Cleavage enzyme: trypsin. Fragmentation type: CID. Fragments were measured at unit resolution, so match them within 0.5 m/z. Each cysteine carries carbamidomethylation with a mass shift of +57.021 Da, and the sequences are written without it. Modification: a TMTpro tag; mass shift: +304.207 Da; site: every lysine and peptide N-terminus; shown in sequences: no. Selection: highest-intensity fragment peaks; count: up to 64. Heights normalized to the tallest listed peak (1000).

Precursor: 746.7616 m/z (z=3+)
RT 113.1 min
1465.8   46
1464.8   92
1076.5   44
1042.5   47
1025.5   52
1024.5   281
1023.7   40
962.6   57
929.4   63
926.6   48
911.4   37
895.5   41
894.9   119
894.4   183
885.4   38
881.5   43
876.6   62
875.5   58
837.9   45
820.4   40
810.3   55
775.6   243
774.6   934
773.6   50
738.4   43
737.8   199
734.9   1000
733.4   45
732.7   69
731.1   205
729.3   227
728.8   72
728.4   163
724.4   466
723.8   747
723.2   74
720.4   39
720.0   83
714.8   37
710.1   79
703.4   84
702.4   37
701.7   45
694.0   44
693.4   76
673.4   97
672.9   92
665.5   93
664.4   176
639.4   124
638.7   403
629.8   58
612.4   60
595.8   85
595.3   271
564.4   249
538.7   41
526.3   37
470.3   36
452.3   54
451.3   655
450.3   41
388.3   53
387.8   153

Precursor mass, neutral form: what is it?
2237.263 Da, where the mass equals 3 times (m/z − 1.00728).

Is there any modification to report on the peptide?
No reportable modification.

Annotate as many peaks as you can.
{"387.8": "y4²⁺", "451.3": "y1", "452.3": "y1 isotope", "538.7": "b7²⁺", "564.4": "y2", "595.3": "b8²⁺", "629.8": "b9-H2O²⁺", "638.7": "b9²⁺", "673.4": "b10-H2O²⁺", "703.4": "b4", "723.8": "b11-H2O²⁺", "774.6": "y4", "775.6": "y4 isotope", "837.9": "b13²⁺", "875.5": "y5", "894.4": "b14²⁺", "962.6": "y6", "1076.5": "b7", "1464.8": "b11", "1465.8": "b11 isotope"}

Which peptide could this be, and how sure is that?
1) DIAVEEDLSSTPLLK (prob. 99%)

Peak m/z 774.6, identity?
The ion y4 gives the peak at m/z 774.6; it corresponds to the last 4 residues (PLLK), charge 1+.

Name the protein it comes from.
Neutrophil cytosol factor 4 (NCF4, Q15080), residues 254 to 268.